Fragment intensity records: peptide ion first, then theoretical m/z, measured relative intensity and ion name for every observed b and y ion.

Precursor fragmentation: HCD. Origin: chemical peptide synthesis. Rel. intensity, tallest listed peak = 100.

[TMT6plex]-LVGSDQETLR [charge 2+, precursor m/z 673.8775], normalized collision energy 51
175.12 100 y1
288.20 18 y2
343.25 88 b1
389.25 20 y3
442.32 36 b2
499.34 26 b3
518.29 4 y4
586.38 18 b4
646.35 21 y5
701.40 52 b5
761.38 1 y6
829.46 9 b6
905.43 2 y8
958.50 2 b7
1004.50 2 y9

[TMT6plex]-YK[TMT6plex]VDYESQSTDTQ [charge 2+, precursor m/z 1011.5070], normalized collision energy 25
147.08 12 y1
248.12 21 y2
363.15 5 y3
393.23 6 b1
464.20 6 y4
551.23 10 y5
628.85 16 b6++
672.37 5 b7++
679.29 4 y6
736.40 23 b8++
750.49 5 b2
766.32 6 y7
779.91 21 b9++
830.44 19 b10++
849.56 6 b3
887.95 100 b11++
895.36 2 y8
938.47 46 b12++
964.59 28 b4
1058.43 7 y9
1127.65 2 b5
1256.69 5 b6
1343.72 2 b7
1471.78 2 b8

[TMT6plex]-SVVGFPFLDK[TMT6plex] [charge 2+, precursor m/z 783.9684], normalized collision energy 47
317.20 100 b1
376.28 63 y1
416.27 71 b2
491.30 14 y2
515.34 34 b3
572.36 60 b4
604.39 11 y3
719.43 15 b5
751.46 5 y4
816.48 1 b6
848.51 16 y5
963.55 1 b7
995.58 2 y6
1052.60 2 y7

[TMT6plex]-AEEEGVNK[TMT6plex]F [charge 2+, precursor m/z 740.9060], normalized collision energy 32
301.21 65 b1
430.25 74 b2
523.34 42 y2
559.29 73 b3
637.39 80 y3
658.37 100 b8++
688.34 97 b4
736.46 22 y4
745.36 66 b5
793.48 95 y5
844.42 64 b6
922.52 63 y6
958.47 50 b7
1051.56 60 y7
1180.60 56 y8

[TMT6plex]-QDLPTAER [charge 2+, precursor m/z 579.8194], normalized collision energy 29
175.12 52 y1
304.16 1 y2
358.23 15 b1
375.20 1 y3
473.26 97 b2
573.30 17 y5
586.34 39 b3
686.38 100 y6
784.44 14 b5
801.41 17 y7
855.48 18 b6
984.52 43 b7

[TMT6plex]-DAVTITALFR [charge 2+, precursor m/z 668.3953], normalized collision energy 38
175.12 100 y1
322.19 14 y2
345.20 72 b1
416.23 50 b2
506.31 10 y4
515.30 48 b3
607.36 24 y5
616.35 62 b4
720.44 11 y6
729.43 44 b5
821.49 40 y7
830.48 40 b6
901.52 50 b7
920.56 20 y8
991.59 70 y9
1014.60 27 b8

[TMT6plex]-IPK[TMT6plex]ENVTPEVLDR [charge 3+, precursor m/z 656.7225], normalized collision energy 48
175.12 100 y1
290.15 7 y2
343.25 43 b1
399.29 6 b3++
403.23 8 y3
463.81 16 b4++
502.30 21 y4
520.83 31 b5++
570.36 8 b6++
620.89 7 b7++
631.34 4 y5
728.39 21 y6
733.93 3 b9++
813.46 5 y12++
829.44 6 y7
928.51 3 y8
1042.55 3 y9